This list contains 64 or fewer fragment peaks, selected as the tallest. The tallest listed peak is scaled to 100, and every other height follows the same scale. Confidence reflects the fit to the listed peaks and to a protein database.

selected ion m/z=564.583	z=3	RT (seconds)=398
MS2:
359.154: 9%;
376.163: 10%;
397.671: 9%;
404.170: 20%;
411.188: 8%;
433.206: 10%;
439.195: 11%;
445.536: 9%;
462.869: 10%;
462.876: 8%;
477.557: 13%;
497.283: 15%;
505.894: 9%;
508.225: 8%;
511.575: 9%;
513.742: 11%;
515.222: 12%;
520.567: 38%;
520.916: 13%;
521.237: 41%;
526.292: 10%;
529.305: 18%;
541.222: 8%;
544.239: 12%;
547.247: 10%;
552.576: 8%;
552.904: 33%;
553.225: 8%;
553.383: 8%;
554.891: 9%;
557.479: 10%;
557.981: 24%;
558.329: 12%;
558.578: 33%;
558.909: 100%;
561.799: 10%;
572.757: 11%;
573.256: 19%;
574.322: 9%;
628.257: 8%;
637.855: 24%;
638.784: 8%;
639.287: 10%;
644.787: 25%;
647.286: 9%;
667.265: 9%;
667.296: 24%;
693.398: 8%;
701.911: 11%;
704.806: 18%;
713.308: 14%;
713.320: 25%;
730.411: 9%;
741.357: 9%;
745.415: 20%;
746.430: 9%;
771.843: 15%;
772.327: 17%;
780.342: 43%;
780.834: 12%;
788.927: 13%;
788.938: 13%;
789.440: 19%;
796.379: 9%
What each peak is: {"359.154": "y3", "644.787": "y11++", "713.320": "y12++", "404.170": "b3", "638.784": "b10++", "667.296": "b11++", "780.342": "b13++", "704.806": "y12-NH3++", "572.757": "b9-H2O++", "573.256": "b9-NH3++", "558.578": "precursor-H2O+++", "558.909": "precursor-NH3+++", "639.287": "b10++ iso1"}
Best match: [Acetyl]-SHHWGYSKHNGPEN (0.90)
Modified residues: acetylation on the N-terminus | Monoisotopic mass: 1690.7237 Da | Backbone bonds with an ion: 5 of 13 | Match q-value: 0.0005 | Precursor neutral mass: 1690.727 Da | Stretches of unproven order: S1-H2, W4-N10, P12-E13

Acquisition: Biological source: Mus musculus. Enzyme field: none; sample not digested. Which instrument? timsTOF HT.